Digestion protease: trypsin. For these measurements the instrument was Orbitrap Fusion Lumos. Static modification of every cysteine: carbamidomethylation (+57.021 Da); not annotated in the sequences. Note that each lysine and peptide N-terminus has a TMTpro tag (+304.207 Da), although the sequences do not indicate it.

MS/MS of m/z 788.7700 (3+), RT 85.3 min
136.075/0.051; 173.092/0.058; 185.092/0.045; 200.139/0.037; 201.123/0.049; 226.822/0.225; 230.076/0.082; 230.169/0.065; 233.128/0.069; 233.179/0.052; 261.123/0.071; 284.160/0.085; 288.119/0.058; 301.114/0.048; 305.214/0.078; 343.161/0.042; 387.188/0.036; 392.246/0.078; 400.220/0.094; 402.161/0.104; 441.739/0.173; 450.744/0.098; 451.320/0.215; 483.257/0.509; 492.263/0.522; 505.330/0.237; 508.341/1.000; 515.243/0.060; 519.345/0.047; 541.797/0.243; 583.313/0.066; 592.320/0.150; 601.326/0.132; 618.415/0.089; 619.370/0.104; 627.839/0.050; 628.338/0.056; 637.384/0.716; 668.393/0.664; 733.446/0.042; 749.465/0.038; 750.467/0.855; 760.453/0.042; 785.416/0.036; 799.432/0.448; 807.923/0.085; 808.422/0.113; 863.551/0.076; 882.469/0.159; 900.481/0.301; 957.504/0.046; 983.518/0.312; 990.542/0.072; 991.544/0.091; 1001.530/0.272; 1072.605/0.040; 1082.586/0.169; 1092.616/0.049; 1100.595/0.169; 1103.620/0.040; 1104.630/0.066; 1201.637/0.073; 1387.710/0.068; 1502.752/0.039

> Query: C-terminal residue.
Lysine [K].

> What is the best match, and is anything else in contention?
- SLYMTTVTADNILEGK 0.99

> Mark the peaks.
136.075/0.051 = Y immonium; 173.092/0.058 = int TA; 185.092/0.045 = unassigned; 200.139/0.037 = unassigned; 201.123/0.049 = int TV; 226.822/0.225 = unassigned; 230.076/0.082 = int DN; 230.169/0.065 = unassigned; 233.128/0.069 = unassigned; 233.179/0.052 = unassigned; 261.123/0.071 = unassigned; 284.160/0.085 = unassigned; 288.119/0.058 = int TAD; 301.114/0.048 = int ADN; 305.214/0.078 = tag ion; 343.161/0.042 = int DNI; 387.188/0.036 = int VTAD; 392.246/0.078 = b1; 400.220/0.094 = unassigned; 402.161/0.104 = int TADN; 441.739/0.173 = unassigned; 450.744/0.098 = unassigned; 451.320/0.215 = y1; 483.257/0.509 = unassigned; 492.263/0.522 = unassigned; 505.330/0.237 = b2; 508.341/1.000 = y2; 515.243/0.060 = unassigned; 519.345/0.047 = unassigned; 541.797/0.243 = unassigned; 583.313/0.066 = unassigned; 592.320/0.150 = unassigned; 601.326/0.132 = unassigned; 618.415/0.089 = unassigned; 619.370/0.104 = y3-H2O; 627.839/0.050 = unassigned; 628.338/0.056 = unassigned; 637.384/0.716 = y3; 668.393/0.664 = b3; 733.446/0.042 = y4-NH3; 749.465/0.038 = unassigned; 750.467/0.855 = y4; 760.453/0.042 = unassigned; 785.416/0.036 = unassigned; 799.432/0.448 = b4; 807.923/0.085 = unassigned; 808.422/0.113 = unassigned; 863.551/0.076 = y5; 882.469/0.159 = b5-H2O; 900.481/0.301 = b5; 957.504/0.046 = unassigned; 983.518/0.312 = b6-H2O; 990.542/0.072 = unassigned; 991.544/0.091 = unassigned; 1001.530/0.272 = b6; 1072.605/0.040 = a7; 1082.586/0.169 = b7-H2O; 1092.616/0.049 = y7; 1100.595/0.169 = b7; 1103.620/0.040 = unassigned; 1104.630/0.066 = unassigned; 1201.637/0.073 = b8; 1387.710/0.068 = b10; 1502.752/0.039 = unassigned

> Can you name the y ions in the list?
y1, y2, y3, y4, y5 and y7.